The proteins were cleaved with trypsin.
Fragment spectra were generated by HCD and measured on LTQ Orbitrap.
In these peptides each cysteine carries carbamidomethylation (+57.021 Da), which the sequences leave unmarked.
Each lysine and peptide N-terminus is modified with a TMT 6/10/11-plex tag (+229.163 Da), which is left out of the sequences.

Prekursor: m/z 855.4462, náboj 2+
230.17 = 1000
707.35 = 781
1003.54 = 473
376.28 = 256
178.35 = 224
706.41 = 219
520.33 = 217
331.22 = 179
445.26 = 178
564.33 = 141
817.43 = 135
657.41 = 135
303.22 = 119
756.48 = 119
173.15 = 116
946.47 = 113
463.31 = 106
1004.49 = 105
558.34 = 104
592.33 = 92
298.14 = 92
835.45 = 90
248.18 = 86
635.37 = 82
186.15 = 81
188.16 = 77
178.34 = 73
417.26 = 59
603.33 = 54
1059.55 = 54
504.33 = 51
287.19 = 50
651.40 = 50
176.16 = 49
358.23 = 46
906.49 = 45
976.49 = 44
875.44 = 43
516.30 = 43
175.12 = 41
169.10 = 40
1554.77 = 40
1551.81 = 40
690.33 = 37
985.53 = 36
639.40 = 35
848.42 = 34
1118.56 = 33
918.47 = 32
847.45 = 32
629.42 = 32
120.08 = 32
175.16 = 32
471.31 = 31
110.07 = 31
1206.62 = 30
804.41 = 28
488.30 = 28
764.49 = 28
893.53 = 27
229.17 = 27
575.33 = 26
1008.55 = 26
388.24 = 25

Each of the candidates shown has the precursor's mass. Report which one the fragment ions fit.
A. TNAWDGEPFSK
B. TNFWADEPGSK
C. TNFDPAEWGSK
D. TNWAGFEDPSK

TNFDPAEWGSK, candidate C. Matched b and y ions per candidate: 5 for A, 7 for B, 15 for C and 4 for D.

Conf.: 99%
Assigned peaks:
imm F: 120.08
internal-PA: 169.10
tag ion: 230.17
internal-PAE: 298.14
a1: 303.22
b1: 331.22
y1: 376.28
a2: 417.26
b2: 445.26
y2: 463.31
y3: 520.33
a3: 564.33
b3: 592.33
b4-NH3: 690.33
y4: 706.41
b4: 707.35
b5: 804.41
y5: 835.45
a6: 847.45
b6: 875.44
y6: 906.49
a7: 976.49
y7-H2O: 985.53
y7: 1003.54
b7: 1004.49
y8: 1118.56
Probable co-eluting peptide: TGQSVDELFQK (2+), giving b2 388.24, y2 504.33, b3 516.30, b4 603.33, y3 651.40, y4 764.49, b6 817.43, y5 893.53, b7 946.47, y6 1008.55, b8 1059.55, b9 1206.62